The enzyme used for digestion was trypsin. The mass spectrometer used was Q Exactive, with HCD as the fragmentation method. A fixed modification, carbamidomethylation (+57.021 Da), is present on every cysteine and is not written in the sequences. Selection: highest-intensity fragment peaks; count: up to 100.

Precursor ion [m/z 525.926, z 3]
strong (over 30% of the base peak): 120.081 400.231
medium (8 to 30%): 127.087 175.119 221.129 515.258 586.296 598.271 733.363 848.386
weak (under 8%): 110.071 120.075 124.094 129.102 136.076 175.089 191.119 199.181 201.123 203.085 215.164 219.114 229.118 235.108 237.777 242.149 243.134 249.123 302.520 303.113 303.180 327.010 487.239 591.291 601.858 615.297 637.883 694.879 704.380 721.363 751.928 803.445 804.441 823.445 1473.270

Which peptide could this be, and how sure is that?
1. AMGNLQIDFADPQR (high, 99%)

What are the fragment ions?
imm. F 120.081
a2 175.089
y1 175.119
internal FA-28 191.119
internal ID-28 201.123
b2 203.085
internal FA 219.114
internal ID 229.118
internal LQ 242.149
y4-18(2+) 249.123
internal MGN 303.113
y2 303.180
y3 400.231
b5 487.239
y4 515.258
y5 586.296
b6-17 598.271
b6 615.297
y6 733.363
y7 848.386